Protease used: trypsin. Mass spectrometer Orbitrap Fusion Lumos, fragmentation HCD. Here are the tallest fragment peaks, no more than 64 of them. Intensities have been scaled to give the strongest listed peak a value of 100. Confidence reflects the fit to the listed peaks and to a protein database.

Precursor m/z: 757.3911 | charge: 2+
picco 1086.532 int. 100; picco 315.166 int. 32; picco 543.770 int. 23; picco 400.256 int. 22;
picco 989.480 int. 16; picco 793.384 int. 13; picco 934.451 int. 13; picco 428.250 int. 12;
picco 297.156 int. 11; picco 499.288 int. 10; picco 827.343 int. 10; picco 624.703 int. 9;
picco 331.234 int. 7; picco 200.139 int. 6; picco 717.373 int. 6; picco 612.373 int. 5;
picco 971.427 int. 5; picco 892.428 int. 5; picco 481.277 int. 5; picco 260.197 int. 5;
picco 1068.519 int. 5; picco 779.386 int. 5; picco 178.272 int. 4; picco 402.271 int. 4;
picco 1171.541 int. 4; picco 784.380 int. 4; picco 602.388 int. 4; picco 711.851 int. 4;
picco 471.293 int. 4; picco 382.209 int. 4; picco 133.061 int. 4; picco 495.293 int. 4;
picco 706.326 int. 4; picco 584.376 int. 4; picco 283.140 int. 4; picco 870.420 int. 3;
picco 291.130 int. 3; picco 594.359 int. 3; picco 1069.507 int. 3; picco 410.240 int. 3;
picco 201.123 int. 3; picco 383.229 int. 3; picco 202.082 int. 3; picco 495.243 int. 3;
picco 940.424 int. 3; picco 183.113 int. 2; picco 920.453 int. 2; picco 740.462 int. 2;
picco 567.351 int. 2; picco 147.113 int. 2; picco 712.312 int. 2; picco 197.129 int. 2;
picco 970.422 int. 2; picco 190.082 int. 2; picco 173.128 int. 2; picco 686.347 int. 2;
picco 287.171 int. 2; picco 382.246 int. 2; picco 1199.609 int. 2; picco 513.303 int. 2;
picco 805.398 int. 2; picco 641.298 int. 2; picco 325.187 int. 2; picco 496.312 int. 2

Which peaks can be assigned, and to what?
y10 = 1086.532; b3 = 315.166; y10++ = 543.770; a4 = 400.256; y9 = 989.480; b4 = 428.250; b3-H2O = 297.156; y8 = 892.428; y2 = 260.197; y10-H2O = 1068.519; y6 = 706.326; y10-NH3 = 1069.507; b4-H2O = 410.240; b2 = 201.123; internal SN = 202.082; y9++ = 495.243; b2-H2O = 183.113; y1 = 147.113; a2 = 173.128; a3 = 287.171; y11 = 1199.609; y7 = 805.398; internal NIP = 325.187

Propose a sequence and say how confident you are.
  LSNIPPSVSEDDLK	secure, 99%

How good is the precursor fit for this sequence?
Since the calculated m/z is 757.3909, the error works out to +0.3 ppm.